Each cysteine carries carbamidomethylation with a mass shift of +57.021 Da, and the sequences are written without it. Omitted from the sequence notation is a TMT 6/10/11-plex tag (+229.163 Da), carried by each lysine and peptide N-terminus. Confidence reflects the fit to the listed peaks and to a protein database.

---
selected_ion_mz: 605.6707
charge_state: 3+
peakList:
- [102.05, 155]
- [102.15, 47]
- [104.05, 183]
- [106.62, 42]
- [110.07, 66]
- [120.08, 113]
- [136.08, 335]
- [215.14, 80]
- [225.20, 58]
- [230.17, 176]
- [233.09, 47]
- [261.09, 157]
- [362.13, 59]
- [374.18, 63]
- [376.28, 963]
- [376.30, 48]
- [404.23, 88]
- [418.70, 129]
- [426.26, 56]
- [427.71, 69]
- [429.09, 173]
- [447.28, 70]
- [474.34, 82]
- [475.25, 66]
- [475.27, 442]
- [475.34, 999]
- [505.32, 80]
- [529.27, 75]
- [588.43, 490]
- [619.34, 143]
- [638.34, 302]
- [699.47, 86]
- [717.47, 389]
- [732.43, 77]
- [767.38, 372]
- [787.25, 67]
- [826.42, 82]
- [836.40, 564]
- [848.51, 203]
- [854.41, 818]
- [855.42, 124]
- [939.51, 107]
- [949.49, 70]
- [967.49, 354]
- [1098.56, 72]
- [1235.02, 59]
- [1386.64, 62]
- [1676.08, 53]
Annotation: 376.28 (y1 +K); 475.34 (y2 +V); 588.43 (y3 +I); 717.47 (y4 +E); 848.51 (y5 +M); 404.23 (b2 +SS); 475.27 (b3 +A); 638.34 (b4 +Y); 767.38 (b5 +E); 854.41 (b6 +S); 967.49 (b7 +L); 836.40 (b6-H2O); 447.28 (a3); 233.09 (internal-ME-CO); 261.09 (internal-ME); 374.18 (internal-LME); 102.05 (imm. E); 104.05 (imm. M); 136.08 (imm. Y); 230.17 (intact tag)
Interpretation: SSAYESLMEIVK
Confidence in the match: firm, 99%
Molecular formula: C75[13C]8H137N15[15N]2O25S | Matched intensity: 76% | Cleavages seen: 10 of 11 | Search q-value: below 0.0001 | Source protein: Importin subunit beta-1 (Kpnb1, P52296) | Position in protein: 525-536 | Organism: Rattus norvegicus | Neutral mass: 1813.990 Da

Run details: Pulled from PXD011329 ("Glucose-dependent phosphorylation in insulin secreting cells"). The biological material was derived from Rattus norvegicus. Sample details: strain: INS-1E; material: cell lysate; medium: Krebs-Ringer bicarbonate HEPES buffer; multiplexed conditions: high glucose 16.7 mM and low glucose 2.5 mM at 5, 30 and 60 min. Digestion of the proteins employed trypsin. Instrument: LTQ Orbitrap Elite.